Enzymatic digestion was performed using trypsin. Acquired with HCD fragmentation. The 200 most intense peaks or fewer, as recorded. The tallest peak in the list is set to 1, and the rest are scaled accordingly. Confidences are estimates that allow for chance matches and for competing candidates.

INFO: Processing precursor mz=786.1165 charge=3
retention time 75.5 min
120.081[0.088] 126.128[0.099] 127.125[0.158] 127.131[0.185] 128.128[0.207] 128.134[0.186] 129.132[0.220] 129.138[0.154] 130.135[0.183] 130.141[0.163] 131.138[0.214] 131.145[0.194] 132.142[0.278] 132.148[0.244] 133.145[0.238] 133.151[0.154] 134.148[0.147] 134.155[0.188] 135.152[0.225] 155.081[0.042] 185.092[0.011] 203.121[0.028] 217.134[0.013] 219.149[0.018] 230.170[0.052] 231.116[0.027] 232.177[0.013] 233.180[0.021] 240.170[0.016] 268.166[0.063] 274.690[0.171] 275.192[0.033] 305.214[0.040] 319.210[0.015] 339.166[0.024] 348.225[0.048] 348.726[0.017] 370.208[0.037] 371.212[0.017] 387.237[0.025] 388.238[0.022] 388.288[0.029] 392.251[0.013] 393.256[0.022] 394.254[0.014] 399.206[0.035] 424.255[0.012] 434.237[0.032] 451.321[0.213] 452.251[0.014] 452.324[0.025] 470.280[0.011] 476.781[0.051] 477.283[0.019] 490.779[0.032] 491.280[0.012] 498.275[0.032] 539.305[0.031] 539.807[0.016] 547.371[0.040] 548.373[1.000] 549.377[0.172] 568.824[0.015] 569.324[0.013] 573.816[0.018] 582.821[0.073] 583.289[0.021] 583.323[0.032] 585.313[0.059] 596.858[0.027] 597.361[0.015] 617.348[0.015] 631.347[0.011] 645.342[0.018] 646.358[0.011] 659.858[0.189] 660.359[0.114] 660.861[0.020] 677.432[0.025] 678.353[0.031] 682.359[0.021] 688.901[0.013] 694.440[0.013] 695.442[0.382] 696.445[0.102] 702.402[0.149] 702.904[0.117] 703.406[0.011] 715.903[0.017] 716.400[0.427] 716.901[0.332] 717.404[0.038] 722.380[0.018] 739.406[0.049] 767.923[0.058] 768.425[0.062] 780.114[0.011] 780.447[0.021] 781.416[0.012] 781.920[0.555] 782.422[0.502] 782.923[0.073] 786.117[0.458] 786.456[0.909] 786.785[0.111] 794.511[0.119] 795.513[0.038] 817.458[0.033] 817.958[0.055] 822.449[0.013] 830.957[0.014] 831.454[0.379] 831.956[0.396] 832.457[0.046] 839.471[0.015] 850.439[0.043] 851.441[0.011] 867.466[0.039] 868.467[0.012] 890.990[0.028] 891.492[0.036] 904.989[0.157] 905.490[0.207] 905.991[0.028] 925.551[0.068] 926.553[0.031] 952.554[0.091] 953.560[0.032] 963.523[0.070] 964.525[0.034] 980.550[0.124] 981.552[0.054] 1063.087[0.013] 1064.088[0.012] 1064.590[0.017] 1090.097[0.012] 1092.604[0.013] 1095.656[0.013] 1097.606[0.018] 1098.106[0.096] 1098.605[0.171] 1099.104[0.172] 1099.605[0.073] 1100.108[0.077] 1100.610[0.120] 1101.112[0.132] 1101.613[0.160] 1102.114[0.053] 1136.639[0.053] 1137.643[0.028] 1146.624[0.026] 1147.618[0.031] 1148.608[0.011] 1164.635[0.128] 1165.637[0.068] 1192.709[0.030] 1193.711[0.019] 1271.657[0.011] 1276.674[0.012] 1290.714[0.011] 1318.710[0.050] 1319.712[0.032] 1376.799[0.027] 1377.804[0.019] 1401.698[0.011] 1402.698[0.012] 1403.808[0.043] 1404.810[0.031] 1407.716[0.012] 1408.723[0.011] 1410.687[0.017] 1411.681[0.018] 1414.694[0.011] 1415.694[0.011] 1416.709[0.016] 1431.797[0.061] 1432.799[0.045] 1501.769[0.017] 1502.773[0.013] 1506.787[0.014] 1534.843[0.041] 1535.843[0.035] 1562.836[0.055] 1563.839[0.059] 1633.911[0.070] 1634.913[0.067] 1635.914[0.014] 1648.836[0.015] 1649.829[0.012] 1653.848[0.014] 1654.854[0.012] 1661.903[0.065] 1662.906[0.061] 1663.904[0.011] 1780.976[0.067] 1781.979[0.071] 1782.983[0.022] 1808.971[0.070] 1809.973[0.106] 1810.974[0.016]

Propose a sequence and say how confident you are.
(+304.21)-YRDQIPSPGLMVFPK(+304.21) (prob. 99%)

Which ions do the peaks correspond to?
y2 at 548.373; p^3 M+1 at 786.456; b11^2 at 781.920; b11^2 M+1 at 782.422; p^3 at 786.117; b10^2 at 716.400; b12^2 M+1 at 831.956; y3 at 695.442; b12^2 at 831.454; b10^2 M+1 at 716.901; reporter at 132.142; reporter at 132.148; reporter at 133.145; reporter at 135.152; reporter at 129.132; reporter at 131.138; y1 at 451.321; b13^2 M+1 at 905.490; reporter at 128.128; reporter at 131.145; b9^2 at 659.858; reporter at 134.155; reporter at 128.134; reporter at 127.131; reporter at 130.135; y2 M+1 at 549.377; y2^2 at 274.690; reporter at 130.141; reporter at 127.125; b13^2 at 904.989; reporter at 133.151; reporter at 129.138; reporter at 134.148; b7 at 1164.635; b5 at 980.550; y4 at 794.511; b9^2 M+1 at 660.359; p^3 M+2 at 786.785; b13 M+1 at 1809.973; y3 M+1 at 696.445; reporter at 126.128; a5 at 952.554; immonium F at 120.081; b7^2 at 582.821; b11^2 M+2 at 782.923; a13 M+1 at 1781.979; b5-NH3 at 963.523; a12 at 1633.911; b13 at 1808.971; y5 at 925.551; b7 M+1 at 1165.637; a13 at 1780.976; a12 M+1 at 1634.913; b12 at 1661.903; internal PGL at 268.166; b10 at 1431.797; b12 M+1 at 1662.906; b11 M+1 at 1563.839; b11 at 1562.836; b5 M+1 at 981.552; a7 at 1136.639; b9 at 1318.710; b3 at 739.406; y3^2 at 348.225; b12^2 M+2 at 832.457; b10 M+1 at 1432.799; b4-NH3 at 850.439; internal PG at 155.081; a11 at 1534.843; whole tag at 305.214; b4 at 867.466; y4 M+1 at 795.513; b10^2 M+2 at 717.404; b3^2 at 370.208; a11 M+1 at 1535.843; internal PGLM at 399.206; b5-NH3 M+1 at 964.525; y2^2 M+1 at 275.192; b7^2 M+1 at 583.323; b5^2 at 490.779; a5 M+1 at 953.560; b4^2 at 434.237; b9 M+1 at 1319.712; internal PGLMV at 498.275; y5 M+1 at 926.553; b7-NH3 at 1147.618; b6^2 at 539.305; y8 at 1192.709; b13^2 M+2 at 905.991; a7 M+1 at 1137.643; internal MV-CO at 203.121; y10 at 1376.799; y8^2 at 596.858; internal MV at 231.116; b7-H2O at 1146.624; y1 M+1 at 452.324; y3-H2O at 677.432; internal PSPG at 339.166; a13 M+2 at 1782.983; p-NH3^3 at 780.447; internal PSPGLM at 583.289; b9^2 M+2 at 660.861; y10 M+1 at 1377.804; y8 M+1 at 1193.711; b3-NH3 at 722.380; internal PGLMVF at 645.342; b7-H2O^2 at 573.816; y3^2 M+1 at 348.726; b13 M+2 at 1810.974; b6^2 M+1 at 539.807; y8^2 M+1 at 597.361; a4 at 839.471; internal PSPGL at 452.251; a12 M+2 at 1635.914; b12-H2O^2 at 822.449; y7 at 1095.656; y10^2 at 688.901; b4 M+1 at 868.467; b5^2 M+1 at 491.280; p-H2O^3 at 780.114; b8^2 at 631.347; a9 at 1290.714; b4-NH3 M+1 at 851.441; b12 M+2 at 1663.904; internal PS at 185.092

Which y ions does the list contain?
y1, y2, y3, y4, y5, y7, y8 and y10.

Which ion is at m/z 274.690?
m/z: 274.690 | Ion: y2^2 | Description: the last 2 residues (PK), charge 2+

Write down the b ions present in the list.
b3, b4, b5, b6, b7, b8, b9, b10, b11, b12 and b13.

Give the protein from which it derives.
Sodium/potassium-transporting ATPase subunit beta-3 (Atp1b3, P97370), residues 72 to 86.